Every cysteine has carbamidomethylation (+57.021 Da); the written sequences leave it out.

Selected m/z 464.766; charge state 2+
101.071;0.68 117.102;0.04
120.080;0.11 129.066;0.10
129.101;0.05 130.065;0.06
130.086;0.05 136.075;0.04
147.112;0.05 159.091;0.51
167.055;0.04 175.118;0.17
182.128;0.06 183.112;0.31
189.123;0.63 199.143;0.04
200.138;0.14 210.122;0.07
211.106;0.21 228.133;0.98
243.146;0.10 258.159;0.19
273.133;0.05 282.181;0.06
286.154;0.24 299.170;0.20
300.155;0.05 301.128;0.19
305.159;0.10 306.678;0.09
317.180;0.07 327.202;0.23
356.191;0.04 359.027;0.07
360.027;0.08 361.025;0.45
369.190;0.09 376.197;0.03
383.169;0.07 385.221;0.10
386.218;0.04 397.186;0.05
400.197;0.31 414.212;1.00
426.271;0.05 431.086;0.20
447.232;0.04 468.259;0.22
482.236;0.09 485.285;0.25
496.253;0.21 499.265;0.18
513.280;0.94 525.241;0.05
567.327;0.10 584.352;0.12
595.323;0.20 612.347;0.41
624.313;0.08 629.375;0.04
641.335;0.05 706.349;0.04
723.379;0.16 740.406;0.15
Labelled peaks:
y_2 189.123
y_3 317.180
b_2 228.133
b_3 414.212
b_4 513.280
b_5 612.347
b_6 740.406
y_3-H2O 299.170
y_3-NH3 300.155
b_2-H2O 210.122
b_2-NH3 211.106
b_3-NH3 397.186
b_4-NH3 496.253
b_5-NH3 595.323
b_6-NH3 723.379
a_2 200.138
a_3 386.218
a_4 485.285
a_5 584.352
internal-VV 199.143
internal-WV-CO 258.159
internal-NW-CO 273.133
internal-WV 286.154
internal-NW 301.128
internal-VVQ 327.202
internal-WVV 385.221
internal-NWV 400.197
internal-VVQV 426.271
internal-NWVV 499.265
imm(Q) 101.071
imm(W) 159.091
Call: LNWVVQVA
How sure: near certain, 98%
Other candidates: n/a
Backbone bonds with an ion: 5 of 7; Source protein: Branched-chain-amino-acid aminotransferase (AXG93_3719s1140, A0A176VQ00); Taxon: Marchantia polymorpha; Precursor neutral mass: 927.517 Da; Residues whose order the peaks leave open: L1-N2, V7-A8

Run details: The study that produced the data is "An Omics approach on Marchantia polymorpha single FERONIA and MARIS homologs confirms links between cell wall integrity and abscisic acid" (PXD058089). Sample species: Marchantia polymorpha. Conditions of this sample: run type: fraction series; material: thallus with rhizoids; pooled conditions: Tak-1, Tak-2, Mpfer-1, Mpmri-1; extract: strong cation exchange fractionation; fraction: SCX fraction 5. The digestion used trypsin. Instrument used: Q Exactive Plus. Fragmentation used: HCD.